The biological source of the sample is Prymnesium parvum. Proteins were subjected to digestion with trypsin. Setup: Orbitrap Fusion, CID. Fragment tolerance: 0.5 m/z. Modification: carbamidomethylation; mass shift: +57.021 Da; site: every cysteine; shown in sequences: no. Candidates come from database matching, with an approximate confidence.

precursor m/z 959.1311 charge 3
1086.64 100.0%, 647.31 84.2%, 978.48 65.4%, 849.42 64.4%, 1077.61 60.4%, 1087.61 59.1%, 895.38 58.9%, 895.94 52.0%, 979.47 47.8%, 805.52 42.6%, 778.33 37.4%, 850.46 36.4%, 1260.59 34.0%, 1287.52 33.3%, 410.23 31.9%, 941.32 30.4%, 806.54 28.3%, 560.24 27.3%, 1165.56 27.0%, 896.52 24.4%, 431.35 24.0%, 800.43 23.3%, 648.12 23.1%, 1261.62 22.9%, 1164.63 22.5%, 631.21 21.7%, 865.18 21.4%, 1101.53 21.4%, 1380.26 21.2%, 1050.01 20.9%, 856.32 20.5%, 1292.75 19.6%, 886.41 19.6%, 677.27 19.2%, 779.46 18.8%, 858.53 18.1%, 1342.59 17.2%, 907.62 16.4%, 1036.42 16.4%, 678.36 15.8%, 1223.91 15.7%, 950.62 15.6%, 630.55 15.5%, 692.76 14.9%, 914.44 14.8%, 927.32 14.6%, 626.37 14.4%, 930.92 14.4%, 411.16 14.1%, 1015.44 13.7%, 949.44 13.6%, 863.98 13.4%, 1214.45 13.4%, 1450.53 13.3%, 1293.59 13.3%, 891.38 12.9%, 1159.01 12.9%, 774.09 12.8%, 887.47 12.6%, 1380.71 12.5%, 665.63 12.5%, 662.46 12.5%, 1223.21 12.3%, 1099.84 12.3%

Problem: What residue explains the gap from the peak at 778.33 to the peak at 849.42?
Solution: A difference of 71.09 is observed; it matches alanine (A), residue mass 71.04.

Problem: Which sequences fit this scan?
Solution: AAGSYNLKPLAPGGQASGASVEAMSEQQR
Confidence: 0.99
Not ruled out: -

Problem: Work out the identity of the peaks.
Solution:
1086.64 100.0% b11, 647.31 84.2% y5, 978.48 65.4% y8, 849.42 64.4% y7, 1077.61 60.4% y9, 1087.61 59.1% b11 M+1, 895.38 58.9% y18²⁺, 895.94 52.0% unknown, 979.47 47.8% y8 M+1, 805.52 42.6% b8, 778.33 37.4% y6, 850.46 36.4% y7 M+1, 1260.59 34.0% unknown, 1287.52 33.3% b27²⁺, 410.23 31.9% unknown, 941.32 30.4% unknown, 806.54 28.3% b8 M+1, 560.24 27.3% y4, 1165.56 27.0% unknown, 896.52 24.4% unknown, 431.35 24.0% y3, 800.43 23.3% unknown, 648.12 23.1% y5 M+1, 1261.62 22.9% unknown, 1164.63 22.5% y10, 631.21 21.7% unknown, 865.18 21.4% unknown, 1101.53 21.4% unknown, 1380.26 21.2% unknown, 1050.01 20.9% b23²⁺, 856.32 20.5% unknown, 1292.75 19.6% y12, 886.41 19.6% unknown, 677.27 19.2% b7, 779.46 18.8% y6 M+1, 858.53 18.1% unknown, 1342.59 17.2% unknown, 907.62 16.4% unknown, 1036.42 16.4% y21²⁺, 678.36 15.8% unknown, 1223.91 15.7% unknown, 950.62 15.6% unknown, 630.55 15.5% unknown, 692.76 14.9% unknown, 914.44 14.8% unknown, 927.32 14.6% unknown, 626.37 14.4% unknown, 930.92 14.4% y19²⁺, 411.16 14.1% unknown, 1015.44 13.7% b10, 949.44 13.6% b21²⁺, 863.98 13.4% y25³⁺, 1214.45 13.4% unknown, 1450.53 13.3% y14, 1293.59 13.3% y12 M+1, 891.38 12.9% unknown, 1159.01 12.9% b25²⁺, 774.09 12.8% unknown, 887.47 12.6% unknown, 1380.71 12.5% unknown, 665.63 12.5% unknown, 662.46 12.5% unknown, 1223.21 12.3% b26²⁺, 1099.84 12.3% unknown

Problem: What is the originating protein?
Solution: S1 motif domain-containing protein (AB1Y20_017274, A0AB34JMS4), residues 388 to 416.

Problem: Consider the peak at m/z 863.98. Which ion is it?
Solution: The ion at m/z 863.98 is y25³⁺, corresponding to the last 25 residues (YNLKPLAPGGQASGASVEAMSEQQR), charge 3+.

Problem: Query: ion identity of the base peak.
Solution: The signal at m/z 1086.64 corresponds to b11, namely the first 11 residues (AAGSYNLKPLA), charge 1+.